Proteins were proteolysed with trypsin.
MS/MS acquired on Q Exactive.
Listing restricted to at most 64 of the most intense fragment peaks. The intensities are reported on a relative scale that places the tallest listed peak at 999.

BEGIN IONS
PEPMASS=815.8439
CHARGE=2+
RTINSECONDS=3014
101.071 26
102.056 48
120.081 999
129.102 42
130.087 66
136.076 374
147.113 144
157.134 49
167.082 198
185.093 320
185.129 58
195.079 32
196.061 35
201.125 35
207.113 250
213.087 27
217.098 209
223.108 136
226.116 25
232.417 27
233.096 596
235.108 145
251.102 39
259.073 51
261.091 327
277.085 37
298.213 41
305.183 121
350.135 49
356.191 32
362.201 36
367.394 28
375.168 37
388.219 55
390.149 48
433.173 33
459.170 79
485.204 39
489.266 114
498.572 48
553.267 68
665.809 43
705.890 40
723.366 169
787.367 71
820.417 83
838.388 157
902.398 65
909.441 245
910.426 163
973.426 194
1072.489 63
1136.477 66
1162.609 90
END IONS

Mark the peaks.
a1 = 102.056, Imm-F = 120.081, y1-H2O = 129.102, y1-NH3 = 130.087, Imm-Y = 136.076, y1 = 147.113, y2-NH3 = 201.125, int FS-CO = 207.113, int FS-H2O = 217.098, int SY-CO = 223.108, a2 = 233.096, int FS = 235.108, int SY = 251.102, b2 = 261.091, y3 = 305.183, int YAD = 350.135, y4-CH4SO = 388.219, b3-H2O = 390.149, y5-CH4SO = 489.266, y5 = 553.267, y7-CH4SO = 723.366, y7 = 787.367, y8 = 902.398, y9 = 973.426

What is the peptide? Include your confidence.
EMFSYADSFTM[Oxidation]SAK
Est. probability: 0.99
Lower-ranked matches: none found